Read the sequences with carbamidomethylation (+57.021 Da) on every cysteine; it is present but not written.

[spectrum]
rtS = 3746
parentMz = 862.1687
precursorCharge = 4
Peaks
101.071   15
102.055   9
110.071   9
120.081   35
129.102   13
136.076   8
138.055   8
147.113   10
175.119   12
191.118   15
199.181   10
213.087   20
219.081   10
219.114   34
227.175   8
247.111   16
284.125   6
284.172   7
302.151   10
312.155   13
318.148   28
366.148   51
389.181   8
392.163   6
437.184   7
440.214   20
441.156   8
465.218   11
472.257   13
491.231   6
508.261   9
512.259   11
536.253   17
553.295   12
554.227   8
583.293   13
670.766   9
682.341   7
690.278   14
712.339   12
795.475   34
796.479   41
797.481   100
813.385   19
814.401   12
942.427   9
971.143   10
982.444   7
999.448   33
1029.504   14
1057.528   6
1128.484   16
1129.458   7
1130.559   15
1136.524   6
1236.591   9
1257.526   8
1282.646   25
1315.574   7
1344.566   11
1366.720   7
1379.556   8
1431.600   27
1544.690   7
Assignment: FAM[Oxidation]VAPDVQIEDGKGTILISSEEGETEANNHK
Est. probability: 0.99
PTMs: oxidation on M3; Elemental formula: C146H233N39O55S; Error: +3.0 ppm; Explained intensity: 53%; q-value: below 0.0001; Protein match: SUMO-activating enzyme subunit 2 (UBA2, Q9UBT2); Protein's organism: Homo sapiens
Ions assigned: 101.071: imm Q, 102.055: imm E, 110.071: imm H, 120.081: imm F, 129.102: y(1)-H2O, 147.113: y(1), 191.118: a(2), 219.114: b(2), 284.125: int(APD), 284.172: y(2), 302.151: b(3)-CH4SO, 312.155: int(PDV), 318.148: int(AM[Oxidation]V), 366.148: b(3), 440.214: int(PDVQ), 465.218: b(4), 472.257: b(5)-CH4SO, 508.261: a(5), 512.259: y(4), 536.253: b(5), 553.295: int(PDVQI), 583.293: y(5), 682.341: int(PDVQIE), 712.339: y(6), 813.385: y(7), 942.427: y(8), 999.448: y(9), 1057.528: y(20) 2+, 1128.484: y(10), 1257.526: y(11), 1344.566: y(12), 1431.600: y(13), 1544.690: y(14)

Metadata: This one is from Homo sapiens. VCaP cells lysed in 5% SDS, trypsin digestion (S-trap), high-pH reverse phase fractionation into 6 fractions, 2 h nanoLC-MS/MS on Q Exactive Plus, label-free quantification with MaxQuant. Sample conditions: strain: VCaP; material: prostate cancer cell line. The peptides come from proteins digested with trypsin. Fragmentation: HCD; instrument: Q Exactive Plus.